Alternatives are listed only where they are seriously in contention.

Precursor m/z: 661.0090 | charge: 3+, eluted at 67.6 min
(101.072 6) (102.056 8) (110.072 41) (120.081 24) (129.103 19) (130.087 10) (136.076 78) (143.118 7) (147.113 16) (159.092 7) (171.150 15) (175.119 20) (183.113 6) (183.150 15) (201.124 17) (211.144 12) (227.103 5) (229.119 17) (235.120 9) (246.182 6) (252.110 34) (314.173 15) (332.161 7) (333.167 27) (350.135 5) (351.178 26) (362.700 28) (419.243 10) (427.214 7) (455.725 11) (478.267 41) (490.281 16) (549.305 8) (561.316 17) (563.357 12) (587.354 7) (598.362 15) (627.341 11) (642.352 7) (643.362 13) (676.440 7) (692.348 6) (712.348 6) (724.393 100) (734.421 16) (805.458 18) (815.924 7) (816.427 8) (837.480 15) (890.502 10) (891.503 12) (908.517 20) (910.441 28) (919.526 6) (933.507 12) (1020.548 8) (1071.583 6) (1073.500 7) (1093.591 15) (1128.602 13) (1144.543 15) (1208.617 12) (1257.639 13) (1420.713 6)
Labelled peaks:
* 175.12 = y1 +R
* 419.24 = y3 +IM
* 490.28 = y4 +A
* 627.34 = y5 +H
* 314.17 = y5^2
* 724.39 = y6 +P
* 362.70 = y6^2
* 837.48 = y7 +L
* 908.52 = y8 +A
* 1071.58 = y9 +Y
* 1128.60 = y10 +G
* 1420.71 = y12 +YE
* 815.92 = y14^2 +PI
* 252.11 = b2 +HN
* 351.18 = b3 +V
* 561.32 = b5 +PI
* 427.21 = b7^2 +YE
* 910.44 = b8 +G
* 455.73 = b8^2
* 1073.50 = b9 +Y
* 1144.54 = b10 +A
* 1257.64 = b11 +L
* 333.17 = b3-H2O
* 183.15 = PI-CO internal
* 211.14 = PI internal
* 235.12 = PH internal
* 350.14 = YEG internal
* 102.06 = immonium E
* 110.07 = immonium H
* 136.08 = immonium Y
* 816.43 = y14^2 iso1
Assignment: HNVPIYEGYALPHAIMR [99%]
Mods: none; Mass error: +0.6 ppm; Intensity explained: 62%; Precursor neutral mass: 1980.005 Da

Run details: Sampled organism(s): Homo sapiens. The sample: material: bladder tissue; method: LC-MS/MS, Q Exactive HF. MS/MS fragmentation: HCD.